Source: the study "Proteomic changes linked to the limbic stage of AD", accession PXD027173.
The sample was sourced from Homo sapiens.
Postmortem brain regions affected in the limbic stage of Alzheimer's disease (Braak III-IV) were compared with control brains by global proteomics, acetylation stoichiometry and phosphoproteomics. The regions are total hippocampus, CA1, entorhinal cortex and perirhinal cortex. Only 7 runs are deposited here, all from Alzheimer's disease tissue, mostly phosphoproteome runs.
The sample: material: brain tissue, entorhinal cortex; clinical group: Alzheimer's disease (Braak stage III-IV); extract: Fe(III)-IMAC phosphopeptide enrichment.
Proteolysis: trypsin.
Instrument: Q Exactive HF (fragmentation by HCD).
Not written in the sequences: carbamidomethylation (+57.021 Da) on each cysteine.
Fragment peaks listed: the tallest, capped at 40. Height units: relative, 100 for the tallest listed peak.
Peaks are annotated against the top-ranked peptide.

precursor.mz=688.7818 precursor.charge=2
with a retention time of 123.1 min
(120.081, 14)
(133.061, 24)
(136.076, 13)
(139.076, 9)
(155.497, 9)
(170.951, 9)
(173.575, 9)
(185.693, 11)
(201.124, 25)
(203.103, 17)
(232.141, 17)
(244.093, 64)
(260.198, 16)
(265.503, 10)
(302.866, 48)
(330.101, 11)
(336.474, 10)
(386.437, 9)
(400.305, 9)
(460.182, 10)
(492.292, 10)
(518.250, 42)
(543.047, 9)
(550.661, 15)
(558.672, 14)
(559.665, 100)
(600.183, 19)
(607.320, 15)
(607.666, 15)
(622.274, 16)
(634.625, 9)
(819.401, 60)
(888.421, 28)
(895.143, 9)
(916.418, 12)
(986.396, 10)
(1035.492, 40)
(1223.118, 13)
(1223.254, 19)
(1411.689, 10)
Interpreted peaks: y2 +GR (232.141); y4 +FL (492.292); y5 +D (607.320); y7 +PD (819.401); y8 +S[Phospho] (986.396); b2 +DQ (244.093); y8-H3PO4 (888.421); y9-H3PO4 (1035.492); y9-H3PO4(2+) (518.250); b4-H3PO4 (460.182); imm F (120.081)
First choice: DQFS[Phospho]PDDFLGR (99%)
PTMs: phosphorylation on S4
Chemical formula: C57H82N15O23P
Calculated monoisotopic mass: 1375.5446 Da
Mass error: +3.3 ppm
Backbone bonds with an ion: 6 of 10
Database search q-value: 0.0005
Observed mass: 1375.549 Da
Order taken from the database: D1-Q2, P5-D6, F8-L9, G10-R11